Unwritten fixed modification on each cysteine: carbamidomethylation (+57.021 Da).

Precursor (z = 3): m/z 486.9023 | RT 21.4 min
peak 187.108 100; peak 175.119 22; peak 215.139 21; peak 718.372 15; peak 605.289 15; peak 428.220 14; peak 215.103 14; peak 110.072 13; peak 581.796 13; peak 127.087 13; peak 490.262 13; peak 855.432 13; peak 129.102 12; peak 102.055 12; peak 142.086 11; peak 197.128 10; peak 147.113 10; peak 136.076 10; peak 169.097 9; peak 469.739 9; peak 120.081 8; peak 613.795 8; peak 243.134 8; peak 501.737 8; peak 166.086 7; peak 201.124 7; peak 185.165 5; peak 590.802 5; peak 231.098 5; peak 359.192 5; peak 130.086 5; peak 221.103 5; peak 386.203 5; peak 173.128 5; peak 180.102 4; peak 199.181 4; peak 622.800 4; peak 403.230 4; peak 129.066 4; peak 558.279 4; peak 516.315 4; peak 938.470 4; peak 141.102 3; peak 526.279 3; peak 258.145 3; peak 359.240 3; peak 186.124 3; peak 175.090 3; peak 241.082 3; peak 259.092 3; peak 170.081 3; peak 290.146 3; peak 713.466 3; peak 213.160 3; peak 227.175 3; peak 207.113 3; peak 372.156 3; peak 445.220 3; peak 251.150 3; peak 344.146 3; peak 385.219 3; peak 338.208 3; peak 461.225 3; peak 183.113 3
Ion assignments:
175.119 y1 +R
290.146 y2 +D
403.230 y3 +L
490.262 y4 +S
605.289 y5 +D
718.372 y6 +L
855.432 y7 +H
428.220 y7^2
501.737 y8^2 +M(ox)
558.279 y9^2 +I
622.800 y10^2 +E
215.103 b2 +DV
344.146 b3 +E
385.219 y3-18
386.203 y3-17
938.470 y8-64
469.739 y8-64^2
526.279 y9-64^2
590.802 y10-64^2
613.795 y10-18^2
187.108 a2
173.128 internal SL-28
183.113 internal SL-18
201.124 internal SL
215.139 internal EI-28
243.134 internal EI
251.150 internal HL
102.055 imm. E
110.072 imm. H
Peptide: DVEIM(ox)HLDSLDR (confident)
Modifications: oxidation on M5 | Monoisotopic mass: 1457.6820 Da | Precursor mass error: +2.1 ppm | Matched intensity: 64% | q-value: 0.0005 | From protein: Redox-sensing transcriptional repressor Rex (rex, A3DGE0) | Precursor neutral mass: 1457.685 Da | Order taken from the database: D1-V2

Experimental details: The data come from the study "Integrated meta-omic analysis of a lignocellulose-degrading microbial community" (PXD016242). The sample: organism: SEM1b microbial consortium (Ruminiclostridium thermocellum, Coprothermobacter proteolyticus, Methanothermobacter thermautotrophicus and others); material: cells from culture; medium: spruce cellulose medium; time: 13 h. Protease for the digest: trypsin. For these measurements the instrument was Q Exactive and fragmentation was done by HCD.